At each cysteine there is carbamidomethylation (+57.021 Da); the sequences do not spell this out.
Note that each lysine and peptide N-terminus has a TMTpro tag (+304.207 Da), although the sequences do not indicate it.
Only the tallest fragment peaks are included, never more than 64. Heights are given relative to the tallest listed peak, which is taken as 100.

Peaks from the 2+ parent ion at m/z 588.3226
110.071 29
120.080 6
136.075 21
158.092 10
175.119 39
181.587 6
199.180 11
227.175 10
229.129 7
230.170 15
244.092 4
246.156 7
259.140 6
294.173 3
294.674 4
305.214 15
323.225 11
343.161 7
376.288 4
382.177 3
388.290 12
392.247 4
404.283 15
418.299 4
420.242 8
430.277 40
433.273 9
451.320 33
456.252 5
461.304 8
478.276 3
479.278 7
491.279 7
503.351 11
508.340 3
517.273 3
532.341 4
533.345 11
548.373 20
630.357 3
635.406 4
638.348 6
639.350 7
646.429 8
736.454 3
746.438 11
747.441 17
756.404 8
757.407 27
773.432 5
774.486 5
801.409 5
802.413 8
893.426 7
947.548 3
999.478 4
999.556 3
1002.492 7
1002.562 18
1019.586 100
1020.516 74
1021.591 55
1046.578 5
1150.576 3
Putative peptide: DAFYVTR, probability 90%
Calculated monoisotopic mass: 1174.6307 Da; Precursor mass error: -0.1 ppm; Share of listed intensity explained: 16%; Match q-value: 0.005; Source protein: Protein FAM234B (Fam234b, Q8BYI8); Residues: 558-564; Taxon: Mus musculus; Precursor neutral mass: 1174.631 Da; Residues the ladder does not order: V5-T6
Matched peaks: 120.080 is F immonium; 136.075 is Y immonium; 158.092 is y1-NH3; 175.119 is y1; 259.140 is y2-NH3; 305.214 is intact tag; 392.247 is a1; 420.242 is b1; 491.279 is b2; 638.348 is b3; 756.404 is y6; 801.409 is b4

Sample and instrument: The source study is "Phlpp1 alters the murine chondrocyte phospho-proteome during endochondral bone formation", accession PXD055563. Source organism: Mus musculus. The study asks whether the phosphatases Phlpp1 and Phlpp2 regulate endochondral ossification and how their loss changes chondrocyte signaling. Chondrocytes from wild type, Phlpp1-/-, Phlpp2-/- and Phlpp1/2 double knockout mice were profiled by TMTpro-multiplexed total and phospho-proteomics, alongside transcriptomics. The sample: material: chondrocytes; extract: total protein (unenriched); fraction: 03. Digestion: trypsin. The mass spectrometer used for acquisition was Orbitrap Fusion Lumos.